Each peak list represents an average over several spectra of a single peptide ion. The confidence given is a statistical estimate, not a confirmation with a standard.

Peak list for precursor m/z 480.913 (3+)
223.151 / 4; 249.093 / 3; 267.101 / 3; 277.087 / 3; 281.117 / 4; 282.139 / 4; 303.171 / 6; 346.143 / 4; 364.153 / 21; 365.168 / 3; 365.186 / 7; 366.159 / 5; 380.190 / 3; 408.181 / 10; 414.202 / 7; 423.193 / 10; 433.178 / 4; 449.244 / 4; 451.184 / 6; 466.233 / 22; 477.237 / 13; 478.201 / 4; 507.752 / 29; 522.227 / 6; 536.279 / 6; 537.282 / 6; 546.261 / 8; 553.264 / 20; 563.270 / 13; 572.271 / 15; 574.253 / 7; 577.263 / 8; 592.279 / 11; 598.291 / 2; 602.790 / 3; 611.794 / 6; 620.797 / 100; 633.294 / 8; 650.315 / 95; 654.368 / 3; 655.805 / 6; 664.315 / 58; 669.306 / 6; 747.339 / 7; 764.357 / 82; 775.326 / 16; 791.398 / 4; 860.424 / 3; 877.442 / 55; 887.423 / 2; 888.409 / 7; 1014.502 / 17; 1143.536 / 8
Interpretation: LSPEHINPSYQR, very strong, 99%
PTMs: none
Molecular formula: C63H97N19O20
Calculated monoisotopic mass: 1439.7157 Da
Matched intensity: 81%
Cleavages seen: 10 of 11
Order not shown by the fragments: Q11-R12
Assigned peaks:
y(2)	303.171
y(3)	466.233
y(4)	553.264
y(5)	650.315
y(6)	764.357
y(7)	877.442
y(8)	1014.502
y(8)²⁺	507.752
y(9)	1143.536
y(9)²⁺	572.271
y(10)²⁺	620.797
y(10)³⁺	414.202
y(11)²⁺	664.315
b(7)	791.398
y(5)-NH3	633.294
y(9)-H2O²⁺	563.270
y(10)-H2O²⁺	611.794
y(11)-NH3²⁺	655.805
b(5)-H2O	546.261
internal EH-H2O	249.093
internal EH	267.101
internal PEH-H2O	346.143
internal PEH	364.153
internal HIN	365.186
internal EHI	380.190
internal SPEH	451.184
internal PEHI	477.237

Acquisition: The analysed material came from Zea mays. How were the ions fragmented? By CID.